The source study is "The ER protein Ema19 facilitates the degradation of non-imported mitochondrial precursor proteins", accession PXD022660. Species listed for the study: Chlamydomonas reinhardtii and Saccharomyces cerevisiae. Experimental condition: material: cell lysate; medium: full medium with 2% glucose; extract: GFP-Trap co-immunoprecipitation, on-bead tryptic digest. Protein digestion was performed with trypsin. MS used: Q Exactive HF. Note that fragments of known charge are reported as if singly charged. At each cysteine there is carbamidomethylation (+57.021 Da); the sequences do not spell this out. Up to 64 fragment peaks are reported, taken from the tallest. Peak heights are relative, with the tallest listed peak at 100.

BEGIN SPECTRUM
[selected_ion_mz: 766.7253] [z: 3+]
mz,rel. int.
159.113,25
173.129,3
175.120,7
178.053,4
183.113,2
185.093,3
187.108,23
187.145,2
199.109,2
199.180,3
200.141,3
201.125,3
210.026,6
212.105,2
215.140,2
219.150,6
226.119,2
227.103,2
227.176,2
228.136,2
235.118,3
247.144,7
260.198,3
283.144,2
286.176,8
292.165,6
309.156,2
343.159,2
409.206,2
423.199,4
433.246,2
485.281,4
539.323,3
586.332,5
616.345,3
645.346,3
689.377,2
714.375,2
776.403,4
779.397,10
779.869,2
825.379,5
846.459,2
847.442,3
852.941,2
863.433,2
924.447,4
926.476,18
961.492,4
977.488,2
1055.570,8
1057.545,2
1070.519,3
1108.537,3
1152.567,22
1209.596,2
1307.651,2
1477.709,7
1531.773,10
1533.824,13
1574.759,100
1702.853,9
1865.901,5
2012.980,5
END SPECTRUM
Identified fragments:
175.120,y1 +R
616.345,y5
779.397,y6 +Y
926.476,y7 +F
1152.567,y9 +PE
1477.709,y12 +PNN
1574.759,y13 +P
1702.853,y14 +K
1865.901,y15 +Y
2012.980,y16 +F
187.108,b2 +SV
286.176,b3 +V
433.246,b4 +F
924.447,y15-H2O++
159.113,a2
199.109,PE-CO internal
212.105,PN internal
219.150,VF-CO internal
227.103,PE internal
247.144,VF internal
292.165,YK internal
309.156,PPN internal
343.159,NEV internal
423.199,PPNN internal
Match: SVVFYKPPNNPEFYNEVVR
Assignment confidence: 99%
Calculated mass: 2297.1481 Da | Species: Saccharomyces cerevisiae | Measured neutral mass: 2297.154 Da